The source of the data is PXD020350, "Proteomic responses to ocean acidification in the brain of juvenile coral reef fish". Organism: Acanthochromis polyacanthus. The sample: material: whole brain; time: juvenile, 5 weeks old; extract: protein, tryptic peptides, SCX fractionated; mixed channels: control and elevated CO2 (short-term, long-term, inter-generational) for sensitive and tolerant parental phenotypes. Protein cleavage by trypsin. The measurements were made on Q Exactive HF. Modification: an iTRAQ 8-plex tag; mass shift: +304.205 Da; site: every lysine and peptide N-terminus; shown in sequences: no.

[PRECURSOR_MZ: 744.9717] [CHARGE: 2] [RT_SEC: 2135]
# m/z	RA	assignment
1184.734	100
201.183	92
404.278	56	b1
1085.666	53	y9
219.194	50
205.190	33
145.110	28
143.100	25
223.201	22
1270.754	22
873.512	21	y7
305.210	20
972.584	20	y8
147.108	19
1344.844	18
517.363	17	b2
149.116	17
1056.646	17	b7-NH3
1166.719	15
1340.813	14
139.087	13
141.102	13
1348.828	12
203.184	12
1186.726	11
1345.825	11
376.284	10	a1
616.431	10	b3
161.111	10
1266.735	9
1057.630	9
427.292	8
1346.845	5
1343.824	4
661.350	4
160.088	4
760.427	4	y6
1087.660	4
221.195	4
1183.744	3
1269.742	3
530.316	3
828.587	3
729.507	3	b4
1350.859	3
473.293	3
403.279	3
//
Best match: VLVIRGMLQR - fairly high
PTMs: only the fixed ones
Formula: C59[13C]7H121N20[15N]O15S
Calculated mass: 1487.9277 Da
Precursor mass error: +0.8 ppm
Cleavages seen: 4 of 9
Species: Acanthochromis polyacanthus
Observed mass: 1487.929 Da
Order not shown by the fragments: R5-R10